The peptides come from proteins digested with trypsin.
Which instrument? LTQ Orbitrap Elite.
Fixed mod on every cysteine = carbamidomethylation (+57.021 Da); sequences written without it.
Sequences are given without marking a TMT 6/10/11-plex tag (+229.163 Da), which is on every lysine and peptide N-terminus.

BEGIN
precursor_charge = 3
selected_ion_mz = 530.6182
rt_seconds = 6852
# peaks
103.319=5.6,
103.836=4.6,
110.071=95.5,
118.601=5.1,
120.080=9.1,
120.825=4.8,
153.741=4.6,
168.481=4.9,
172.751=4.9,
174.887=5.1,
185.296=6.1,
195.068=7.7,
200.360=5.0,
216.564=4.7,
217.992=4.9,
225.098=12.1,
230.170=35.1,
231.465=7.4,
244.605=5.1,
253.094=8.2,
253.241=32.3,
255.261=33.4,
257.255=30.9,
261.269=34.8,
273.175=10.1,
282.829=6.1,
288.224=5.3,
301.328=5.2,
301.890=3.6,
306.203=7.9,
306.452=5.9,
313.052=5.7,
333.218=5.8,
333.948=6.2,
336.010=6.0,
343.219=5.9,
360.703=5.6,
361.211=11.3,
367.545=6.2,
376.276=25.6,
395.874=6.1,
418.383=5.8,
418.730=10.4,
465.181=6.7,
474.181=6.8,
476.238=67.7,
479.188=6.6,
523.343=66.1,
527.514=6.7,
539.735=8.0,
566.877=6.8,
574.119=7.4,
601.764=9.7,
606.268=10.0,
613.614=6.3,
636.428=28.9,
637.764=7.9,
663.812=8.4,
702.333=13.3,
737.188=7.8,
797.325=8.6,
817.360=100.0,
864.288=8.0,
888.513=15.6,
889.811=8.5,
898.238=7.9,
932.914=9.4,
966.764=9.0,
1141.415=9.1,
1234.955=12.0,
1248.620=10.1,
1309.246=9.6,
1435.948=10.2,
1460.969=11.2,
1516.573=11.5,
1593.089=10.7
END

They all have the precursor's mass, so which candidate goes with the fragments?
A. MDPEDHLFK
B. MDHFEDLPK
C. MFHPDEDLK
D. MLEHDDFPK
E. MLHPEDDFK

Result: A, MDPEDHLFK. Matched b and y ion counts: 8 for A, 3 for B, 2 for C, 2 for D and 3 for E.

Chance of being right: 99%
Peak assignments: 110.071 is imm H; 120.080 is imm F; 225.098 is internal DH-CO; 230.170 is whole tag; 253.094 is internal DH; 333.218 is a1; 361.211 is b1; 376.276 is y1; 476.238 is b2; 479.188 is internal PEDH; 523.343 is y2; 636.428 is y3; 702.333 is b4; 817.360 is b5; 888.513 is y5